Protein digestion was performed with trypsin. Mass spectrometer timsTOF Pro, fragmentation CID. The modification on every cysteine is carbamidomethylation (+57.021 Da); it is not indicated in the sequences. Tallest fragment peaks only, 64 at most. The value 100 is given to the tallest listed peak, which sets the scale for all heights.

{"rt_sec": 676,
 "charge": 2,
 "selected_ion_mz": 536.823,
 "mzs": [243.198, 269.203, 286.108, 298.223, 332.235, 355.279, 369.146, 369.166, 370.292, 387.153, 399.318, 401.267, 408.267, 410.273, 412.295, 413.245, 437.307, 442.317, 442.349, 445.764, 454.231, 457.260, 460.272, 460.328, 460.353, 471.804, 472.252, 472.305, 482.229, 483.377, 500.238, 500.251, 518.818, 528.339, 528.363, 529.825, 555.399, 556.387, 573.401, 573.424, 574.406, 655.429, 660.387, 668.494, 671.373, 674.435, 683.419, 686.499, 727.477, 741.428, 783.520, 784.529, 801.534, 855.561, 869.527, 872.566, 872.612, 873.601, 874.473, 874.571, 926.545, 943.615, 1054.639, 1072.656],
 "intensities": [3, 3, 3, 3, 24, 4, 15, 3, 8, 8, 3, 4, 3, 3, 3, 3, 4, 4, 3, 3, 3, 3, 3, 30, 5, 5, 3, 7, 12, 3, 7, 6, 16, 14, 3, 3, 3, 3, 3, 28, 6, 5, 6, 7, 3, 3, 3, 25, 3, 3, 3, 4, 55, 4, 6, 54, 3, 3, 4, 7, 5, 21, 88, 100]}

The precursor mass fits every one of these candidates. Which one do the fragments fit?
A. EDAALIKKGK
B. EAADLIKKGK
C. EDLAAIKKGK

Choose B, EAADLIKKGK.

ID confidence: very high, 99%
Fragment ions: 332.235 (y3) | 460.328 (y4) | 573.401 (y5) | 686.499 (y6) | 801.534 (y7) | 401.267 (y7^2) | 872.566 (y8) | 943.615 (y9) | 472.305 (y9^2) | 387.153 (b4) | 500.238 (b5) | 741.428 (b7) | 869.527 (b8) | 926.545 (b9) | 442.317 (y4-18) | 556.387 (y5-17) | 783.520 (y7-18) | 369.146 (b4-18) | 482.229 (b5-18) | 413.245 (internal ADLI)